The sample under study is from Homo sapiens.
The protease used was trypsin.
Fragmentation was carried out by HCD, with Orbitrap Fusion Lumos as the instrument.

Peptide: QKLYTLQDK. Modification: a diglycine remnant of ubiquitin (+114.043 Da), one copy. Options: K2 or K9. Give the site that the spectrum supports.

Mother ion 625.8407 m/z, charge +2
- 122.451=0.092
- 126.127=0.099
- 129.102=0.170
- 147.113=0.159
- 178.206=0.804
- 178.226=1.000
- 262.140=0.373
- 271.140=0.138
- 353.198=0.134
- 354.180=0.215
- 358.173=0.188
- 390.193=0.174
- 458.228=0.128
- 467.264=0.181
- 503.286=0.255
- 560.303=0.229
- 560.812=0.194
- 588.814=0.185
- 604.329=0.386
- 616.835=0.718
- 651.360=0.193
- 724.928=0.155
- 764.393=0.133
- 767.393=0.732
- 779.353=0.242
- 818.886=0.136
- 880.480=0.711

It is K2, and not K9, that fits y5 at 604.329, y6 at 767.393 and y7 at 880.480. The modification is assigned to K2: QK[GG]LYTLQDK.

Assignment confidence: 99%
Annotation: y1-H2O = 129.102; y1 = 147.113; y2 = 262.140; b2-H2O = 353.198; b2-NH3 = 354.180; y3 = 390.193; internal TLQD = 458.228; b3-NH3 = 467.264; y4 = 503.286; y5 = 604.329; prec-H2O²⁺ = 616.835; y6 = 767.393; y7 = 880.480